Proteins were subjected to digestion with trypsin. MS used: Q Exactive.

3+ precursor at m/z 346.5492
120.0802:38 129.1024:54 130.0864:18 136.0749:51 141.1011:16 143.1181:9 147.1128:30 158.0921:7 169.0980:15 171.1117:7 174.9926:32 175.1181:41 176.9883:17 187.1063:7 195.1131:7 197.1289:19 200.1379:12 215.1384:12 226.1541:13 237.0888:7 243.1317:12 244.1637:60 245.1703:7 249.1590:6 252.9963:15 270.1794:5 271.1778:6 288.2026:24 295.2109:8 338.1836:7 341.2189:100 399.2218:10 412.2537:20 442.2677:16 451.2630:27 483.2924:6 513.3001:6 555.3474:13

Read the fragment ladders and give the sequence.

The neutral mass of the precursor (m/z 346.5492, 3+) is 1036.626 Da.

y series, read from the C-terminus, starting from water plus a proton (19.018):
y1 147.1128: +128.0950 = K
y2 244.1637: +97.0509 = P
y3 341.2189: +97.0552 = P
y4 412.2537: +71.0348 = A
y5 483.2924: +71.0387 = A
What remains between the final y ion and the whole peptide (MH+)? 554.34 = a stretch that the mass alone does not identify

b series read N-terminus first; origin at a proton (1.007):
b2 200.1379: +199.1306 = a gap consistent with A + K
b4 442.2677: +242.1298 = a gap consistent with E + L/I, or K + N
b5 555.3474: +113.0797 = L/I

Partial sequence: (199.1306 Da)(242.1298 Da)LAAPPK. I and L are not distinguished.

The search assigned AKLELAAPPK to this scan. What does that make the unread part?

The gap of 199.1306 is AK, calculated 199.132.
The gap of 242.1298 is LE, calculated 242.127.
Its calculated mass is 1036.628 Da, and the precursor gives 1036.626.

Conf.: 99%
Peak annotations: y1-H2O at 129.1024; y1-NH3 at 130.0864; y1 at 147.1128; y3 2+ at 171.1117; b2 at 200.1379; y2-H2O at 226.1541; y2 at 244.1637; b3-H2O at 295.2109; y3 at 341.2189; y4 at 412.2537; b4 at 442.2677; y5 at 483.2924; b5 at 555.3474